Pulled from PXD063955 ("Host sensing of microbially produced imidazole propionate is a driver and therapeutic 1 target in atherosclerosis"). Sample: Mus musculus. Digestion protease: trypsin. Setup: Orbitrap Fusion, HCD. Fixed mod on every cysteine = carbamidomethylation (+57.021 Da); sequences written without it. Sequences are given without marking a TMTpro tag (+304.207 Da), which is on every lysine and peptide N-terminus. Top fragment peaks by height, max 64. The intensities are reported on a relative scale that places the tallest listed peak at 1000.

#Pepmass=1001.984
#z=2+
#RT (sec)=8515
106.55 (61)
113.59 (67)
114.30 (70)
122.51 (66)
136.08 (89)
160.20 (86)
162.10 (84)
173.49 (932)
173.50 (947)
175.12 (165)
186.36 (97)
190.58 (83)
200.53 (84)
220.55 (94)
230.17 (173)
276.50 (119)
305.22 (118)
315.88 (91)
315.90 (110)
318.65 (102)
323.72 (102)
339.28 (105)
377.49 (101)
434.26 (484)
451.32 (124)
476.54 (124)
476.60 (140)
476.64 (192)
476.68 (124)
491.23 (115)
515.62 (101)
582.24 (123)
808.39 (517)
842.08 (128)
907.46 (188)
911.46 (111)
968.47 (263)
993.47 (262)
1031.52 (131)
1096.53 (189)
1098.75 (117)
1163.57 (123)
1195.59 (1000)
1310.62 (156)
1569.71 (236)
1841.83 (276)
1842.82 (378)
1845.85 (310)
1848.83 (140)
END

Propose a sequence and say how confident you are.
EMQDVQGALQCYTR
Conf.: 0.99

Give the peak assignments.
175.12 is y(1), 968.47 is y(8), 1096.53 is y(9), 1195.59 is y(10), 1310.62 is y(11), 1569.71 is y(13), 434.26 is b(1), 808.39 is b(4), 907.46 is b(5), 1163.57 is b(8), 582.24 is y(4)-NH3, 993.47 is prec-NH3^2, 136.08 is immonium Y, 305.22 is cleaved tag